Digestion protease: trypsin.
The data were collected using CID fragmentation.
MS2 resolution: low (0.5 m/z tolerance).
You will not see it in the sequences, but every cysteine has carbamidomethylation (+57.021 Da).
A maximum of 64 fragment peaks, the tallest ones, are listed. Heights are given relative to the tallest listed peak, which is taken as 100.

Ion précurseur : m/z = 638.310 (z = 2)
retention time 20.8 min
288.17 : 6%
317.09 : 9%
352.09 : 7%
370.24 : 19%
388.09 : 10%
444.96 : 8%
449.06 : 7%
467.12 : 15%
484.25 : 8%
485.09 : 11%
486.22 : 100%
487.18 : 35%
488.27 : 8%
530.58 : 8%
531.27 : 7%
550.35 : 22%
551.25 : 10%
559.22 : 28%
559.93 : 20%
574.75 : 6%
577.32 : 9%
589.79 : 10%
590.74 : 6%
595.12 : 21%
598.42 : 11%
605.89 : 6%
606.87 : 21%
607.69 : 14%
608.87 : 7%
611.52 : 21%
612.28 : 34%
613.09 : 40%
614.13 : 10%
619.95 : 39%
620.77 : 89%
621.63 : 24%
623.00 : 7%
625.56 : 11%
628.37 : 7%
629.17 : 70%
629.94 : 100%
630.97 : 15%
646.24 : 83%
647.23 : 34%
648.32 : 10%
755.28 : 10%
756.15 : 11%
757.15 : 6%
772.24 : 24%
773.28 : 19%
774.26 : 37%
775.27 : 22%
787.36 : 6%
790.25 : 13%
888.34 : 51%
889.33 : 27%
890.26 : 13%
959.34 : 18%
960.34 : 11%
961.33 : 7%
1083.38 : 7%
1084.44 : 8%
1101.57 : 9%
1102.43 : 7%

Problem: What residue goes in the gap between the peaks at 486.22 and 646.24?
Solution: Observed 160.02, residue mass 160.03, matched to cysteine (C) with carbamidomethylation.

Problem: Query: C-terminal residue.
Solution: Arginine (R)

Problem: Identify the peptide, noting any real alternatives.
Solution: GTGTANQCPTIR, 0.99

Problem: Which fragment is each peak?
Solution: 288.17 [y2 +IR]; 486.22 [y4 +PT]; 646.24 [y5 +C]; 774.26 [y6 +Q]; 888.34 [y7 +N]; 959.34 [y8 +A]; 530.58 [y9 2+ +T]; 559.22 [y10 2+ +G]; 317.09 [b4]; 388.09 [b5 +A]; 790.25 [b8 +NQC]; 628.37 [y5-H2O]; 484.25 [b6-H2O]; 485.09 [b6-NH3]; 772.24 [b8-H2O]; 1083.38 [b11-H2O]; 1084.44 [b11-NH3]; 629.17 [parent-H2O 2+]; 487.18 [y4 iso1]; 647.23 [y5 iso1]; 775.27 [y6 iso1]; 889.33 [y7 iso1]; 960.34 [y8 iso1]

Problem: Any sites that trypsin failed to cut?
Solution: There are none.

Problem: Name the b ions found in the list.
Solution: b4, b5 and b8.

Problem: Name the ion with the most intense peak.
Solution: m/z 486.22 corresponds to y4, i.e. the last 4 residues (PTIR), charge 1+.